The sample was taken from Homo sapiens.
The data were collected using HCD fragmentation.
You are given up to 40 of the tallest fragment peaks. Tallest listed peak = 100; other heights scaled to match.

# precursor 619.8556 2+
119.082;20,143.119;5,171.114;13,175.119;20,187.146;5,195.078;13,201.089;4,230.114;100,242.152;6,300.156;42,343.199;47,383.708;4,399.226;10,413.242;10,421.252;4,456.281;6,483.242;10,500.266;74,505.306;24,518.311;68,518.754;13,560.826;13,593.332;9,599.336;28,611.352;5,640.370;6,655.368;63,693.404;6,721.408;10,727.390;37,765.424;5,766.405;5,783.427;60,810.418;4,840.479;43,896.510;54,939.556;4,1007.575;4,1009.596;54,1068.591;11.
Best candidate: TQLLQHPFVR (high, 99%)
Error: +2.8 ppm
Matched intensity: 60%
Protein match: Serine/threonine-protein kinase 4 (STK4, Q13043)
Observed mass: 1237.697 Da
Residues whose order the peaks leave open: T1-Q2, F8-V9
Identified fragments:
119.082;20 = ?,143.119;5 = ?,171.114;13 = ?,175.119;20 = y1+,187.146;5 = ?,195.078;13 = ?,201.089;4 = ?,230.114;100 = b2+,242.152;6 = internal QL,300.156;42 = ?,343.199;47 = b3+,383.708;4 = y6-NH3++,399.226;10 = ?,413.242;10 = ?,421.252;4 = y3+,456.281;6 = b4+,483.242;10 = ?,500.266;74 = ?,505.306;24 = y8++,518.311;68 = y4+,518.754;13 = ?,560.826;13 = y9-NH3++,593.332;9 = ?,599.336;28 = ?,611.352;5 = precursor-NH3++,640.370;6 = ?,655.368;63 = y5+,693.404;6 = a6+,721.408;10 = b6+,727.390;37 = ?,765.424;5 = ?,766.405;5 = y6-NH3+,783.427;60 = y6+,810.418;4 = ?,840.479;43 = ?,896.510;54 = y7+,939.556;4 = ?,1007.575;4 = ?,1009.596;54 = y8+,1068.591;11 = ?.